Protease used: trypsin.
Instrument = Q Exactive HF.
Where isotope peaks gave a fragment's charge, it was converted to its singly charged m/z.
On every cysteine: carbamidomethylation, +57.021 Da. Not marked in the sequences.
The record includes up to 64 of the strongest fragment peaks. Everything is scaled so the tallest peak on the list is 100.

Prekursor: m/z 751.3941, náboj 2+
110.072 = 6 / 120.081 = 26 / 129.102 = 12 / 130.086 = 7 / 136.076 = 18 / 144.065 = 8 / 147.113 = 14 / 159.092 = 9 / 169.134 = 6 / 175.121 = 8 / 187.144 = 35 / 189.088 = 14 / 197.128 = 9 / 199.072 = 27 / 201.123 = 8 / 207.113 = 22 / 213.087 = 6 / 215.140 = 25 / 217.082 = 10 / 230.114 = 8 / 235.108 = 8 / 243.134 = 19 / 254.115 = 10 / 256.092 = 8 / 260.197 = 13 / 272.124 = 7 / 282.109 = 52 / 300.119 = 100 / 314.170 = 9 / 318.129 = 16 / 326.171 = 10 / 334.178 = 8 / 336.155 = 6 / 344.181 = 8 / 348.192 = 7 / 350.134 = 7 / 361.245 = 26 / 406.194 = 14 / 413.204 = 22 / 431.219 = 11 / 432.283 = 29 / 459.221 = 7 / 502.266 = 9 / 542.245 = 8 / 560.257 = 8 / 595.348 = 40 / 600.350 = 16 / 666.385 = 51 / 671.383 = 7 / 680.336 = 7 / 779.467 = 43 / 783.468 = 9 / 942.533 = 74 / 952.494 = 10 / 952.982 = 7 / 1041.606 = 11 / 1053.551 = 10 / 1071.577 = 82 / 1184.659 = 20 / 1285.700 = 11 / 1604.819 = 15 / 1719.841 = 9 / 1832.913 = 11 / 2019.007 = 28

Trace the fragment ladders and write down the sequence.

A neutral mass of 1500.774 Da follows from the precursor at m/z 751.3941 with charge 2+.

y ladder, read from the C-terminal end, beginning with water plus a proton (19.018):
y1 147.113: +128.095 = K
y2 260.197: +113.084 = L/I
y3 361.245: +101.048 = T
y4 432.283: +71.038 = A
y5 595.348: +163.065 = Y
y6 666.385: +71.037 = A
y7 779.467: +113.082 = L/I
y8 942.533: +163.066 = Y
y9 1071.577: +129.044 = E
y10 1184.659: +113.082 = L/I
y11 1285.700: +101.041 = T
MH+ exceeds the last y ion by 216.08, corresponding to perhaps D + T, or E + S (order unknown)

Take a proton (1.007) as the start and read the b series from the N-terminus:
b2 217.082: +216.075 = perhaps D + T, or E + S (order unknown)
b3 318.129: +101.047 = T
b4 431.219: +113.090 = L/I
b5 560.257: +129.038 = E

Together the steps give <216.075>TLEYLAYATLK, with each open stretch written as its mass. Any L could be I.

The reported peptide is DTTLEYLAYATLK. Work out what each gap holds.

- DT: calculated 216.075, observed 216.075
Calculated mass 1500.771 Da; observed 1500.774 Da.

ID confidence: very strong
Ions assigned:
* 300.12 = b3-18
* 1071.58 = y9
* 942.53 = y8
* 666.39 = y6
* 779.47 = y7
* 595.35 = y5
* 187.14 = internal-TL-28
* 432.28 = y4
* 199.07 = b2-18
* 361.25 = y3
* 215.14 = internal-TL
* 413.20 = b4-18
* 207.11 = internal-AY-28
* 1184.66 = y10
* 243.13 = internal-LE
* 136.08 = Y immonium
* 318.13 = b3
* 147.11 = y1
* 189.09 = a2
* 260.20 = y2
* 129.10 = y1-18
* 431.22 = b4
* 1285.70 = y11
* 217.08 = b2
* 326.17 = internal-TLE-18
* 1053.55 = y9-18
* 197.13 = internal-TL-18
* 235.11 = internal-AY
* 560.26 = b5
* 542.25 = b5-18
* 344.18 = internal-TLE
* 130.09 = y1-17
* 348.19 = internal-YLA
* 336.16 = internal-YAT